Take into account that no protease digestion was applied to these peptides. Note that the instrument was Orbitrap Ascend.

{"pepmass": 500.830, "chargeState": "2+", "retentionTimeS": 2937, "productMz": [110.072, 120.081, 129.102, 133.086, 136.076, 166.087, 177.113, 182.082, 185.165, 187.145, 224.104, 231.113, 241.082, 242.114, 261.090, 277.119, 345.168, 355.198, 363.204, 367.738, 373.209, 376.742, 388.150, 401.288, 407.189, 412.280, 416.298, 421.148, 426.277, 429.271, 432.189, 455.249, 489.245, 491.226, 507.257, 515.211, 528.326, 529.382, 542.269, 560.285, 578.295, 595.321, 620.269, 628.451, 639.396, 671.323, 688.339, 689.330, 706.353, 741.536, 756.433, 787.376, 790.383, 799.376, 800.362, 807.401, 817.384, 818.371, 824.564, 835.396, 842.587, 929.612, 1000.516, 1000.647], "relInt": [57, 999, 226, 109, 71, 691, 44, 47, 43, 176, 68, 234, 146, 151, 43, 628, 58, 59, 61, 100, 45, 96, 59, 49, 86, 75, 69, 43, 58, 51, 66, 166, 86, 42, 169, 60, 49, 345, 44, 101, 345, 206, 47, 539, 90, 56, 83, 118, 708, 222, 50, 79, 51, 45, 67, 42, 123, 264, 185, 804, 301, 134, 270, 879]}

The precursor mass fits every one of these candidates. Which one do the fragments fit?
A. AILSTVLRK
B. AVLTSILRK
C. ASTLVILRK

C, which is ASTLVILRK.

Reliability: very strong
Marked peaks: 129.102 y1-H2O+; 242.114 b3-H2O+; 355.198 b4-H2O+; 373.209 b4+; 416.298 y3+; 529.382 y4+; 628.451 y5+; 741.536 y6+; 842.587 y7+; 929.612 y8+; 1000.647 precursor+
Likely interfering peptide: KSFGSAQEF [z=2] - 166.087 y1+; 363.204 b3+; 507.257 b5+; 578.295 b6+; 706.353 b7+; 835.396 b8+